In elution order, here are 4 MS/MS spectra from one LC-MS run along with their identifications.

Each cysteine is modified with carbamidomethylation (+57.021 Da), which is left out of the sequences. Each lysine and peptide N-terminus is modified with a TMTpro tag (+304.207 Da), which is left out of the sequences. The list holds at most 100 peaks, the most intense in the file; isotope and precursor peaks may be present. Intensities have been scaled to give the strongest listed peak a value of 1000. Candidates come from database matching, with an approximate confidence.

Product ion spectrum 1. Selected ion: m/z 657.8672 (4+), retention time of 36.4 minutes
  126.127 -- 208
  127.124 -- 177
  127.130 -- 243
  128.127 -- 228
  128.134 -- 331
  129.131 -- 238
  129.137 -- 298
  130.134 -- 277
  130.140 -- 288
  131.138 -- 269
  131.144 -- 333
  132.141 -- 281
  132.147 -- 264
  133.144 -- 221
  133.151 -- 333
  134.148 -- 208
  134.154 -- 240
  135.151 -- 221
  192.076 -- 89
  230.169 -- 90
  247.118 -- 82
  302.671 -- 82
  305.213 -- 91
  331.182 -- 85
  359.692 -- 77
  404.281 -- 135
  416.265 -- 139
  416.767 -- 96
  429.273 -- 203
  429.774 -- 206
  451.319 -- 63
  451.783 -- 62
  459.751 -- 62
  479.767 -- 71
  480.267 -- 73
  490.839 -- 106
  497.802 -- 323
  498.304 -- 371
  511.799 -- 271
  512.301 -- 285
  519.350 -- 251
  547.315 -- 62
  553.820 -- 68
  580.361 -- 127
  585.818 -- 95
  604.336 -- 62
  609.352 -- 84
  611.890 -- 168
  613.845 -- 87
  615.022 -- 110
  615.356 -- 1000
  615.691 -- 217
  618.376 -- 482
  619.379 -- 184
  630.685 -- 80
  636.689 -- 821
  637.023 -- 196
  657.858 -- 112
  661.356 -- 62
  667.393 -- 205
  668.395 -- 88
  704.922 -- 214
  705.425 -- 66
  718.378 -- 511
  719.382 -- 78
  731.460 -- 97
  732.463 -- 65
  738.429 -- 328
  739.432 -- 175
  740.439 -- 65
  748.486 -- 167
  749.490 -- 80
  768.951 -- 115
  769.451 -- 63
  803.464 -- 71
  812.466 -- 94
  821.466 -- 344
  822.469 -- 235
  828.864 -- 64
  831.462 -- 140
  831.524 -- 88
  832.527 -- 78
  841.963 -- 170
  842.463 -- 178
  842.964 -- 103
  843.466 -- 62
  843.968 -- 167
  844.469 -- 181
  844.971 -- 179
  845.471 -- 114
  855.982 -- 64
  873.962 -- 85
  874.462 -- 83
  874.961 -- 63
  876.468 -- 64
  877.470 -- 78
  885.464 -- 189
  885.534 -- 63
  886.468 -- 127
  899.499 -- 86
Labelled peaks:
451.319	y1
490.839	y3^2+
519.350	y4^2+
611.890	y6^2+
704.922	y8^2+
768.951	y10^2+
812.466	y11^2+
855.982	y12^2+
899.499	y13^2+
547.315	b2
604.336	b3
661.356	b4
718.378	b5
831.462	b6
803.464	y11-18^2+
305.213	intact tag
126.127	reporter
127.124	reporter
127.130	reporter
128.127	reporter
128.134	reporter
129.131	reporter
129.137	reporter
130.134	reporter
130.140	reporter
131.138	reporter
131.144	reporter
132.141	reporter
132.147	reporter
133.144	reporter
133.151	reporter
134.148	reporter
134.154	reporter
135.151	reporter
705.425	y8^2+ iso1
719.382	b5 iso1
769.451	y10^2+ iso1
Best hit: NQGGGLSSSGAGEGQGPKK
Confidence: 99%
Elemental formula: C92[13C]21H189N27[15N]6O37; Calculated monoisotopic mass: 2627.4449 Da; Residues the ladder does not order: N1-Q2, G10-A11, G12-E13, G14-Q15, P17-K18

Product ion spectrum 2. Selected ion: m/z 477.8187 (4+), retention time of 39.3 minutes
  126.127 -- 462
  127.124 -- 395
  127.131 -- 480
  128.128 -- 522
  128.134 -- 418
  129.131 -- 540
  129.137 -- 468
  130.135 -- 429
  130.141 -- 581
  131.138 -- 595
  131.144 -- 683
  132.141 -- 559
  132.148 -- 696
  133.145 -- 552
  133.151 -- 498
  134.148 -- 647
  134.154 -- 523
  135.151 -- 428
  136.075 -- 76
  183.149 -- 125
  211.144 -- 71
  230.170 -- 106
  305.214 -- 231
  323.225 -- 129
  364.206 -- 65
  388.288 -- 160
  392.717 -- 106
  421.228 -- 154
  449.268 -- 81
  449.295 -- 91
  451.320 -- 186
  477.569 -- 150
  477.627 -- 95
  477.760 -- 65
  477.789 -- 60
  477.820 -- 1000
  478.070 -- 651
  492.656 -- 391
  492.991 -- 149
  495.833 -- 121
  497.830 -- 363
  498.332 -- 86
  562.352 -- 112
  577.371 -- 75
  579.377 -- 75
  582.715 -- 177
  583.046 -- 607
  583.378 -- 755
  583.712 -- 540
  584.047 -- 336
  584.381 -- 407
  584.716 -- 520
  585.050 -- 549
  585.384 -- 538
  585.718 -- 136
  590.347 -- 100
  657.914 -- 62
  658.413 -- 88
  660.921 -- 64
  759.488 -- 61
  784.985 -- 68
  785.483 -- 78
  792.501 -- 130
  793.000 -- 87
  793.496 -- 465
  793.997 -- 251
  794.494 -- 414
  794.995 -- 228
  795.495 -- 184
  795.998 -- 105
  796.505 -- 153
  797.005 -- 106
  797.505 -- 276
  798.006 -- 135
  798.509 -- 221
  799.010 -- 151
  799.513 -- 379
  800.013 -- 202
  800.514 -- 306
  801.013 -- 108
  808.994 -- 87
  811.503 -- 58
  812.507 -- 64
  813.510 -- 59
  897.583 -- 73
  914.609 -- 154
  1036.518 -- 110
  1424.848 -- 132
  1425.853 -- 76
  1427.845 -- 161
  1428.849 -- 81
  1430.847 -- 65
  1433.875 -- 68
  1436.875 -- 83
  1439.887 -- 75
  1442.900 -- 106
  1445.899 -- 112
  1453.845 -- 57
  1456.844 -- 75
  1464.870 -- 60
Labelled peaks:
451.320	y1
914.609	y5
449.268	b2
562.352	b3
497.830	b4^2+
897.583	y5-17
449.295	y5-17^2+
477.820	precursor^4+
305.214	intact tag
126.127	reporter
127.124	reporter
127.131	reporter
128.128	reporter
128.134	reporter
129.131	reporter
129.137	reporter
130.135	reporter
130.141	reporter
131.138	reporter
131.144	reporter
132.141	reporter
132.148	reporter
133.145	reporter
133.151	reporter
134.148	reporter
134.154	reporter
135.151	reporter
478.070	precursor^4+ iso1
498.332	b4^2+ iso1
Best hit: SGLKPPLRK
Confidence: 90%
Elemental formula: C69[13C]21H157N17[15N]6O20; Calculated monoisotopic mass: 1907.2502 Da; Residues the ladder does not order: S1-G2, P5-R8

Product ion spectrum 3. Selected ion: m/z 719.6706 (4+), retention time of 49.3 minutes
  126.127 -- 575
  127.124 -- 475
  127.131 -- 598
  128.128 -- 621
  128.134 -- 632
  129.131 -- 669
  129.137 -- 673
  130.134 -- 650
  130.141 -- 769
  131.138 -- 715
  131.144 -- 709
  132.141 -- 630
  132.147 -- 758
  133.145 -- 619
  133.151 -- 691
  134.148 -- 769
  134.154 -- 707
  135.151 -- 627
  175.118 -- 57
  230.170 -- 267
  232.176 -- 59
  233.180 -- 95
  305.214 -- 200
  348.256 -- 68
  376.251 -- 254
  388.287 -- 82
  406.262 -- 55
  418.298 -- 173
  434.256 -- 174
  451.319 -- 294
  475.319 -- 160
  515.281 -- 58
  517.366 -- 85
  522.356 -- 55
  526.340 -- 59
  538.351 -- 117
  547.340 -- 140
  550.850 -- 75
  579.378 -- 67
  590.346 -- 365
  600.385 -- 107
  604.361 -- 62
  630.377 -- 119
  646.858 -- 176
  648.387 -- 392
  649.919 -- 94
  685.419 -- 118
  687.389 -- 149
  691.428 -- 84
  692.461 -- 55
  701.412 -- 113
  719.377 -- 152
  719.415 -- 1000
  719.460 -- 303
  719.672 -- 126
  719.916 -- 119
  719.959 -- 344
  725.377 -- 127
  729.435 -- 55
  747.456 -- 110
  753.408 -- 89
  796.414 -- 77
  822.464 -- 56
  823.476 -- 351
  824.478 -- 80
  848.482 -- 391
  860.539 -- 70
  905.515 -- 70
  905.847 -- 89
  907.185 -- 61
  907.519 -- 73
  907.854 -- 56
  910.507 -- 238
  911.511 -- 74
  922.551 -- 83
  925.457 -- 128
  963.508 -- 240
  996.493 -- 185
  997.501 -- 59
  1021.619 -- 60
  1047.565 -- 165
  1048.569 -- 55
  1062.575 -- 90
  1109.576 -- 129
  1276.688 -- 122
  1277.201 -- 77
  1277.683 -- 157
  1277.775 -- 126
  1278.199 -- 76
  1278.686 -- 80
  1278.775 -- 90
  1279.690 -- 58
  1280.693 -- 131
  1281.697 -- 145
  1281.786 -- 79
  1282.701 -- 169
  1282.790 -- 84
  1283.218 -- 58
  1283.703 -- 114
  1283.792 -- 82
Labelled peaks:
451.319	y1
522.356	y2
646.858	y9^2+
550.850	b4^2+
600.385	b5^2+
649.919	b6^2+
719.672	precursor^4+
305.214	intact tag
126.127	reporter
127.124	reporter
127.131	reporter
128.128	reporter
128.134	reporter
129.131	reporter
129.137	reporter
130.134	reporter
130.141	reporter
131.138	reporter
131.144	reporter
132.141	reporter
132.147	reporter
133.145	reporter
133.151	reporter
134.148	reporter
134.154	reporter
135.151	reporter
Best hit: KVTYVVIGDGRDEEIAAK
Confidence: 90%
Elemental formula: C110[13C]21H218N26[15N]6O38; Calculated monoisotopic mass: 2874.6636 Da; Residues the ladder does not order: K1-Y4, I7-D9, G10-A16

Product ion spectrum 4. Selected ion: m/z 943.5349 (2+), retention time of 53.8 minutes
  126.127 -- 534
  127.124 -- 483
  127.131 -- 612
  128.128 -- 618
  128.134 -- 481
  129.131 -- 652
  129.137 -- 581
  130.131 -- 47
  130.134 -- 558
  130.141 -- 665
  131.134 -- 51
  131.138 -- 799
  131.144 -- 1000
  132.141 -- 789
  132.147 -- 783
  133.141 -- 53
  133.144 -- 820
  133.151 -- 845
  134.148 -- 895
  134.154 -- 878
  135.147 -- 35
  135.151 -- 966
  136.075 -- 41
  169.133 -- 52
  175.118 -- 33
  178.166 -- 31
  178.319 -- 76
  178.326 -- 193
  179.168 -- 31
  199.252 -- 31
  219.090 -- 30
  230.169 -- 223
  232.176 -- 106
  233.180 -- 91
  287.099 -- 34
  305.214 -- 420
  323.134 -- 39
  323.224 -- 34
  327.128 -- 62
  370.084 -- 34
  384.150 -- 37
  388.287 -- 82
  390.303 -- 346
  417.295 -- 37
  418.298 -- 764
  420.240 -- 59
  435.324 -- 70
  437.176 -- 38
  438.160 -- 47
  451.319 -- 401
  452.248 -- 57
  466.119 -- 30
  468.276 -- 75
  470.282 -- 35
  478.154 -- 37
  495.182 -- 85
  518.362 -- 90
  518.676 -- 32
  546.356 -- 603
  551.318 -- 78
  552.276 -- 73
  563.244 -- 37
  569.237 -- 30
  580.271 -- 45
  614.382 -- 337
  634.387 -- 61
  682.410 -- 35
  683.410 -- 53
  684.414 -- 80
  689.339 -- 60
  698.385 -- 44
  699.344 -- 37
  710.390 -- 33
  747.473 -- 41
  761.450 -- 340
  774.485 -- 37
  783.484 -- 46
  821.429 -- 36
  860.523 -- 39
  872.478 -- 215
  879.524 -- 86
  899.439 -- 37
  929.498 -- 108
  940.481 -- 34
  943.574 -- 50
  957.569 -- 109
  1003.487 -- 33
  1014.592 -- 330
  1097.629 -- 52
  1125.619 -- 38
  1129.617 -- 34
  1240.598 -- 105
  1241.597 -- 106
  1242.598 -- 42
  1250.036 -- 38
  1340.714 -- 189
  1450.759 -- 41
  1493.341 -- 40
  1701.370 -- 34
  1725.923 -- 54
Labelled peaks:
451.319	y1
614.382	y2
761.450	y3
860.523	y4
957.569	y5
1014.592	y6
1129.617	y7
1340.714	y9
418.298	b1
546.356	b2
872.478	b5
929.498	b6
1125.619	b8
1450.759	y10-18
390.303	a1
518.362	a2
1097.629	a8
287.099	int NDG
327.128	int PND
384.150	int PNDG
580.271	int PNDGPV
136.075	Y immonium
305.214	intact tag
126.127	reporter
127.124	reporter
127.131	reporter
128.128	reporter
128.134	reporter
129.131	reporter
129.137	reporter
130.131	reporter
130.134	reporter
130.141	reporter
131.134	reporter
131.138	reporter
131.144	reporter
132.141	reporter
132.147	reporter
133.141	reporter
133.144	reporter
133.151	reporter
134.148	reporter
134.154	reporter
135.147	reporter
135.151	reporter
Best hit: IQPNDGPVFYK
Confidence: 99%
Elemental formula: C76[13C]14H138N16[15N]4O23; Calculated monoisotopic mass: 1885.0595 Da; Residues the ladder does not order: P3-N4

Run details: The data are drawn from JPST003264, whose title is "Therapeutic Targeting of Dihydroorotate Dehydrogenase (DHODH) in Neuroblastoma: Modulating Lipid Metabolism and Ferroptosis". Source organism: Homo sapiens. The study tests whether the multi-kinase inhibitor Regorafenib acts through DHODH inhibition in neuroblastoma. Proteomes of SK-N-BE(2)C cells treated with Regorafenib or DMSO were compared with DHODH shRNA knockdown and LacZ control cells, three biological replicates each. All samples were multiplexed in one TMTpro 18-plex set and fractionated. The sample: strain: SK-N-BE(2)C; material: cells; medium: DMEM with 10% fetal bovine serum; mixed conditions: Regorafenib vs DMSO vehicle, DHODH shRNA knockdown vs LacZ control; fraction: fraction 7. The digestion used trypsin. Instrument: Orbitrap Fusion Lumos; fragmentation: HCD.